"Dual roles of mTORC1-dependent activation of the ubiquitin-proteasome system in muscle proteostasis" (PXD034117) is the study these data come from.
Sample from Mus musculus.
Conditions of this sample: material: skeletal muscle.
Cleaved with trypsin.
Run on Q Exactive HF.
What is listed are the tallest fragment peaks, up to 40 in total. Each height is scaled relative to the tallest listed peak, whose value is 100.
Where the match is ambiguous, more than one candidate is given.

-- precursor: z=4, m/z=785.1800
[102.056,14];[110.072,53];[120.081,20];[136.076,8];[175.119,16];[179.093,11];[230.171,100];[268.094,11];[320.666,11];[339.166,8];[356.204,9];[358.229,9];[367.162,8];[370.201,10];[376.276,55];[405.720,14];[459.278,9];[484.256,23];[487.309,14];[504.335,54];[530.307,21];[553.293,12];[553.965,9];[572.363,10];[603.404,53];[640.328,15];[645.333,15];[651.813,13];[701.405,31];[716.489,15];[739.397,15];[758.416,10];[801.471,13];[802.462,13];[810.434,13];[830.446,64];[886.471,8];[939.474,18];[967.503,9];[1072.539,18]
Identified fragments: 376.276 -> y1 +K[TMT6plex], 504.335 -> y2 +Q, 603.404 -> y3 +V, 716.489 -> y4 +I, 358.229 -> b1 +[TMT6plex]-Q, 459.278 -> b2 +T, 572.363 -> b3 +L, 701.405 -> b4 +E, 830.446 -> b5 +E, 967.503 -> b6 +H, 484.256 -> b6++, 651.813 -> b9++ +YGD, 553.965 -> b10+++ +K[TMT6plex], 487.309 -> y2-NH3, 102.056 -> immonium E, 110.072 -> immonium H, 120.081 -> immonium F, 136.076 -> immonium Y, 230.171 -> intact tag
Shortlist:
- [TMT6plex]-QTLEEHYGDK[TMT6plex]PVGM[Oxidation]GGTFIVQK[TMT6plex] [0.99]
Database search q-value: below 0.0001